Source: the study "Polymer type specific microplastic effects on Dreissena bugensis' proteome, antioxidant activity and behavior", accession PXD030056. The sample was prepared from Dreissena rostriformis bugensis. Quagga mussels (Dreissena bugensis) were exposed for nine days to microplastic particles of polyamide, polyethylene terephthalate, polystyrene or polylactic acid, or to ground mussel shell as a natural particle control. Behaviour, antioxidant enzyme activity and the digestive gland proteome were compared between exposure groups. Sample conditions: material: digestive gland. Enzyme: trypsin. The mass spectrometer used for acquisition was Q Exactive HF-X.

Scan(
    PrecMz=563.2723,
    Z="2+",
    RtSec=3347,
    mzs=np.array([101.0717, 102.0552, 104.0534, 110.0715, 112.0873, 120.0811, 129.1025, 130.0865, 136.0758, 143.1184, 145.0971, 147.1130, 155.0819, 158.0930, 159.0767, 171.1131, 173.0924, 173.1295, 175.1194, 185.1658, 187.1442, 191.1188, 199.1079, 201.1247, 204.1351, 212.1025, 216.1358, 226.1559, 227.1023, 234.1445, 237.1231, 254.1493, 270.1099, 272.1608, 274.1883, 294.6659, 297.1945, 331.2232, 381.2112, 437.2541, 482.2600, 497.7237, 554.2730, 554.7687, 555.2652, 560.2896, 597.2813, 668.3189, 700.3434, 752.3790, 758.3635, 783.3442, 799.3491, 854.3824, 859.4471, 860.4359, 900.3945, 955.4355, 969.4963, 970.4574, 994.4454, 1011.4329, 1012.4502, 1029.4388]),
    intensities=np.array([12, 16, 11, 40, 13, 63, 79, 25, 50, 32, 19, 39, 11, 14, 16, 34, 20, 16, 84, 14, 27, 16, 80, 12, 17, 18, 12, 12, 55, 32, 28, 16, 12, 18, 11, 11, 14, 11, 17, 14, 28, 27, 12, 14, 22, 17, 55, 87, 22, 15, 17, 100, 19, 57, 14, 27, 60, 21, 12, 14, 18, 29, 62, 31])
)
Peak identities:
| m/z | ion |
|---|---|
| 112.0873 | imm R-NH3 |
| 136.0758 | imm Y |
| 143.1184 | a2+ |
| 158.0930 | y1-NH3+ |
| 171.1131 | b2+ |
| 175.1194 | y1+ |
| 254.1493 | b3-H2O+ |
| 272.1608 | b3+ |
| 274.1883 | y2+ |
| 437.2541 | y3+ |
| 497.7237 | y9-H2O++ |
| 597.2813 | y4+ |
| 668.3189 | y5+ |
| 783.3442 | y6+ |
| 854.3824 | y7+ |
| 955.4355 | y8+ |
| 994.4454 | y9-H2O+ |
| 1012.4502 | y9+ |
Candidate sequences:
- LGTADAC[Carbamidomethyl]YVR - 0.99
Modified residues: carbamidomethylation on C7
Chemical formula: C47H76N14O16S
Mass error: +1.4 ppm
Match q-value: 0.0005
From protein: Methyltransferase domain-containing protein (DPMN_097580, A0A9D4LBD6)
Measured neutral mass: 1124.530 Da
Residues the ladder does not order: none